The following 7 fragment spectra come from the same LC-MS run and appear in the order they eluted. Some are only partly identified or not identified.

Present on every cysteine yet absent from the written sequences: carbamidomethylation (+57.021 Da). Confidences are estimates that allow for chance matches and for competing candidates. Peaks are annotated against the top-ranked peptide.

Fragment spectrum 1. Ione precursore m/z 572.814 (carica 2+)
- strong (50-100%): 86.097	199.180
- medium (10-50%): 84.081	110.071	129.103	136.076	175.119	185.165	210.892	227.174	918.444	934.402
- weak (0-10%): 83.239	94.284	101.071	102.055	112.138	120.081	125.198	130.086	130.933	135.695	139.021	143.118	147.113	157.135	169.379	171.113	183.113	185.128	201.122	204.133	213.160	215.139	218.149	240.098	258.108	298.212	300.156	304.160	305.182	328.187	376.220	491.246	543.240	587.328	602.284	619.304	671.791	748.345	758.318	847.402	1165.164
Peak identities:
| m/z | ion |
|---|---|
| 147.113 | y1 +K |
| 204.133 | y2 +G |
| 305.182 | y3 +T |
| 376.220 | y4 +A |
| 491.246 | y5 +D |
| 619.304 | y6 +Q |
| 748.345 | y7 +E |
| 918.444 | y9 +AV |
| 227.174 | b2 +LI |
| 298.212 | b3 +A |
| 129.103 | y1-H2O |
| 130.086 | y1-NH3 |
| 602.284 | y6-NH3 |
| 199.180 | a2 |
| 143.118 | int. AV-CO |
| 157.135 | int. IA-CO |
| 171.113 | int. AV |
| 185.128 | int. IA |
| 240.098 | int. EQ-H2O |
| 258.108 | int. EQ |
| 300.156 | int. AVE |
| 84.081 | K-NH3 immonium |
| 86.097 | L/I immonium |
| 101.071 | Q immonium |
| 102.055 | E immonium |
Peptide call: LIAVEQDATGK
Certainty: 99%
Alternatives: none close
Theoretical neutral mass: 1143.6136 Da
Precursor neutral mass: 1143.613 Da

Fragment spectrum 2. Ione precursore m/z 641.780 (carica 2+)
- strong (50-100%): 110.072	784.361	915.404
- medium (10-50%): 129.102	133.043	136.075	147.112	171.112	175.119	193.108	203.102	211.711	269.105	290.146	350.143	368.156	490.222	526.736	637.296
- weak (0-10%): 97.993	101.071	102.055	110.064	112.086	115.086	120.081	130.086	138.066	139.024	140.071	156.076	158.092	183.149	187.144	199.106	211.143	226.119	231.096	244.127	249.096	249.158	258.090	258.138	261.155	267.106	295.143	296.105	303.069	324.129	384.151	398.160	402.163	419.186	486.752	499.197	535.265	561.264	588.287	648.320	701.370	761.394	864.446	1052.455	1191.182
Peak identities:
| m/z | ion |
|---|---|
| 175.119 | y1 +R |
| 290.146 | y2 +D |
| 490.222 | y4 +GE[+14.0157] |
| 637.296 | y5 +F |
| 784.361 | y6 +F |
| 915.404 | y7 +M |
| 1052.455 | y8 +H |
| 526.736 | y8^2 |
| 231.096 | b2 +TE |
| 368.156 | b3 +H |
| 499.197 | b4 +M |
| 158.092 | y1-NH3 |
| 350.143 | b3-H2O |
| 203.102 | a2 |
| 249.096 | int. EH-H2O |
| 267.106 | int. EH |
| 269.105 | int. HM |
| 295.143 | int. FF |
| 102.055 | E immonium |
| 110.072 | H immonium |
| 112.086 | R-NH3 immonium |
| 120.081 | F immonium |
Peptide call: TEHMFFGE[+14.0157]DR
Certainty: 65%
Alternatives: none close
Precursor neutral mass: 1281.545 Da

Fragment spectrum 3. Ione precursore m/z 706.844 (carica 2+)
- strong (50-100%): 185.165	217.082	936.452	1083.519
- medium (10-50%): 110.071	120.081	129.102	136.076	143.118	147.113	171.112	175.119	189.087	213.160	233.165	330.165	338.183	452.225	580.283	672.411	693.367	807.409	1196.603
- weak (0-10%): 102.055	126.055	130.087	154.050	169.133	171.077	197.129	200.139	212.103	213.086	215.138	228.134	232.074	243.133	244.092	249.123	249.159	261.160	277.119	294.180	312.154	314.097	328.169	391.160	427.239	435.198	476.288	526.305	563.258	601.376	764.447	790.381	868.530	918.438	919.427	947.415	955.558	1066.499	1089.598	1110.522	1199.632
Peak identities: nothing assigned
Peptide call: unidentified
Precursor neutral mass: 1411.673 Da

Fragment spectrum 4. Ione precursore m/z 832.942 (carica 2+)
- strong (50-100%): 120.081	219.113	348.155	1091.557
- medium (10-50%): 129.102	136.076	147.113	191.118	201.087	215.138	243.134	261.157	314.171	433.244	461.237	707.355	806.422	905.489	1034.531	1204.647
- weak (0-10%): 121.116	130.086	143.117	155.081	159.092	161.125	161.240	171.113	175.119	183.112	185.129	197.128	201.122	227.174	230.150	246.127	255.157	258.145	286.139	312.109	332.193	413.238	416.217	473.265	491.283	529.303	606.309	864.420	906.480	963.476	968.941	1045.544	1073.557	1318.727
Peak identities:
| m/z | ion |
|---|---|
| 147.113 | y1 +K |
| 491.283 | y4 +S[+27.9949]TK |
| 606.309 | y5 +D |
| 707.355 | y6 +T |
| 806.422 | y7 +V |
| 905.489 | y8 +V |
| 1034.531 | y9 +E |
| 1091.557 | y10 +G |
| 1204.647 | y11 +L |
| 219.113 | b2 +FA |
| 348.155 | b3 +E |
| 461.237 | b4 +L |
| 129.102 | y1-H2O |
| 130.086 | y1-NH3 |
| 1073.557 | y10-H2O |
| 191.118 | a2 |
| 433.244 | a4 |
| 143.117 | int. LG-CO |
| 171.113 | int. LG |
| 183.112 | int. VT-H2O |
| 201.087 | int. AE |
| 201.122 | int. VT |
| 215.138 | int. EL-CO |
| 227.174 | int. LL |
| 230.150 | int. TK |
| 243.134 | int. EL |
| 286.139 | int. GEV |
| 314.171 | int. AEL |
| 413.238 | int. ELLG |
| 120.081 | F immonium |
Peptide call: FAELLGEVVTDS[+27.9949]TKK
Certainty: 55%
Alternatives: FAELLGEVVTDST[+27.9949]KK (30%)
Positional isomers that this scan does not fully resolve.
Precursor neutral mass: 1663.869 Da

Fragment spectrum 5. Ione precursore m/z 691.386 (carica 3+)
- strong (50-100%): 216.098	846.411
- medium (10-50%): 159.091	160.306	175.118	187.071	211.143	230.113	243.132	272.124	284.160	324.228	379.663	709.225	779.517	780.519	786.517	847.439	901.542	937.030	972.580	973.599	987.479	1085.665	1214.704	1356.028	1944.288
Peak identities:
| m/z | ion |
|---|---|
| 175.118 | y1 +R |
| 786.517 | y7 |
| 901.542 | y8 +D |
| 972.580 | y9 +A |
| 1085.665 | y10 +L |
| 1214.704 | y11 +E |
| 216.098 | b2 +TN |
Peptide call: TNIDATQLELADTVVAIKR isolated at M+1
Certainty: 90%
Alternatives: none close
Theoretical neutral mass: 2070.1321 Da
Precursor neutral mass: 2071.136 Da (M+1 peak)

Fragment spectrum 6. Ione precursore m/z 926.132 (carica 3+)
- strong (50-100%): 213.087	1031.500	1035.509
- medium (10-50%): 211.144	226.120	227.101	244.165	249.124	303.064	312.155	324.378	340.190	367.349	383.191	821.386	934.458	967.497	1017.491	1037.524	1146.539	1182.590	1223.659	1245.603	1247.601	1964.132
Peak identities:
| m/z | ion |
|---|---|
| 244.165 | y2 +PK |
| 1031.500 | y9 |
| 1146.539 | y10 +D |
| 1245.603 | y11 +V |
| 821.386 | b7 |
| 934.458 | b8 +I |
| 1035.509 | b9 +T |
| 1247.601 | b11 +PD |
| 1017.491 | b9-H2O |
| 211.144 | int. PL |
| 213.087 | int. PD |
| 227.101 | int. PE |
| 312.155 | int. PDV |
| 383.191 | int. PDVA |
Peptide call: YPLADFNITPDVAIVDPELAETM[+15.9949]PK isolated at M+1
Certainty: 60%
Alternatives: YPLADFNITPDVAIVDP[+15.9949]ELAETMPK isolated at M+1 (25%)
Positional isomers that this scan does not fully resolve.
Precursor neutral mass: 2775.374 Da (M+1 peak)

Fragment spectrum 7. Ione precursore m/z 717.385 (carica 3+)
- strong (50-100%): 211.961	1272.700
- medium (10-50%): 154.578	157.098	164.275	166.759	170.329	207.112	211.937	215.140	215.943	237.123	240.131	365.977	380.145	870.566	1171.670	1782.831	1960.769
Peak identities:
| m/z | ion |
|---|---|
| 870.566 | y7 |
| 1171.670 | y10 +ADD |
| 1272.700 | y11 +T |
| 157.098 | b2 +GV |
| 240.131 | b3-H2O |
| 380.145 | int. TYD |
Peptide call: GVTYDVELTADDLKELIVR isolated at M+1
Certainty: 60%
Alternatives: none close
Precursor neutral mass: 2149.133 Da (M+1 peak)

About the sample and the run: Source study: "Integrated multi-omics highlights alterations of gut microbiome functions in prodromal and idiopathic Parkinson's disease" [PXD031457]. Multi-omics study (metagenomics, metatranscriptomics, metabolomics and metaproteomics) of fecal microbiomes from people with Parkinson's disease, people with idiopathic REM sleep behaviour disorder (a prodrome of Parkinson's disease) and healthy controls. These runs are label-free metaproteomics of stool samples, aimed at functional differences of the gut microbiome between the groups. The sample: organism: human gut metagenome; material: feces. Digestion of the proteins employed trypsin. The instrument in this experiment was Q Exactive HF.